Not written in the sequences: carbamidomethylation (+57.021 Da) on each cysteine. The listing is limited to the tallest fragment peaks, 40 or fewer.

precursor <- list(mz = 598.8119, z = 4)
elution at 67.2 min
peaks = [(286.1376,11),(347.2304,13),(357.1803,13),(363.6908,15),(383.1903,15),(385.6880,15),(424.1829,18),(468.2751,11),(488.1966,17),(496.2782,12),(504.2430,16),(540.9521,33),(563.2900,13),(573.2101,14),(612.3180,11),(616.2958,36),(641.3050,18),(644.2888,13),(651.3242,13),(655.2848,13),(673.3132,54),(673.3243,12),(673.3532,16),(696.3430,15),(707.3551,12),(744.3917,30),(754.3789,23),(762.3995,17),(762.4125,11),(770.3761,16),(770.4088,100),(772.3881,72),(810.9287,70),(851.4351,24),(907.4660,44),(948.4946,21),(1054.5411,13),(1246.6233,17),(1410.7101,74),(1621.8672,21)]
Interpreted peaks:
ion	m/z
y3+	347.2304
y5+	673.3532
y6+	770.4088
y7+	907.4660
y8+	1054.5411
y9++	563.2900
y12+	1410.7101
y13++	762.3995
y14++	810.9287
y14+++	540.9521
b5+	616.2958
b6+	673.3132
b7+	772.3881
b7-H2O+	754.3789
b8-H2O+	851.4351
a7+	744.3917
int(LDG)	286.1376
int(DGIA)	357.1803
int(PLDG)	383.1903
int(KDEN[+0.9840])	488.1966
int(PLDGI)	496.2782
Assignment: KKDEN[+0.9840]GVPLDGIAFHPYYTVK - 55%

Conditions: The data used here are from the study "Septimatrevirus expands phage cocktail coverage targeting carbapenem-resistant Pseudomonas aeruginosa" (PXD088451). Protease: trypsin. Instrument used: timsTOF HT.